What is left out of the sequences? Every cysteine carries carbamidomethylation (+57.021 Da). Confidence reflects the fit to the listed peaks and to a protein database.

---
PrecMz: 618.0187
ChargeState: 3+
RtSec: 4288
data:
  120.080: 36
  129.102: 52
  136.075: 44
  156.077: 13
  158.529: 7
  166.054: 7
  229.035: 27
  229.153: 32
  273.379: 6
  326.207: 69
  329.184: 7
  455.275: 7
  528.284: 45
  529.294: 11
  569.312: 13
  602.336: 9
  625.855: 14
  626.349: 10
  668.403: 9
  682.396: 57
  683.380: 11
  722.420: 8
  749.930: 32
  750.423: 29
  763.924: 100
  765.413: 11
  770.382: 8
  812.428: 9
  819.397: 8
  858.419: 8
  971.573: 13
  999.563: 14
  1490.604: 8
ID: KQRDPRLNEILYPPL, good, 90%
Chemical formula: C84H138N24O23 | Monoisotopic mass: 1851.0367 Da | Precursor mass error: -1.3 ppm | Matched intensity: 56% | Cleavages seen: 6 of 14 | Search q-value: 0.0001 | Protein: 1-phosphatidylinositol 4,5-bisphosphate phosphodiesterase beta-1 (PLCB1, Q9NQ66) | Protein positions: 252-266 | Protein's organism: Homo sapiens | Precursor neutral mass: 1851.034 Da
Peak labels:
ion	m/z
b2-H2O++	120.080
imm(Y)	136.075
y2+	229.153
y3+	326.207
b4+	528.284
b9++	569.312
b10++	625.855
b11++	682.396
b12++	763.924

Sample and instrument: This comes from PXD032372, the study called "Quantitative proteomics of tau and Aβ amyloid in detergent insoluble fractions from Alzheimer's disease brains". Organism: Homo sapiens. Sarkosyl-insoluble pellets from frontal cortex of Alzheimer's disease brains were analysed by quantitative proteomics to measure amyloid-beta and tau peptides and their modifications. All runs are from AD brains; there is no control group. Sample conditions: material: frontal cortex; clinical group: Alzheimer's disease. The proteins had been digested by Lys-N. Mass spectrometer: Orbitrap Eclipse. Fragmentation method: HCD.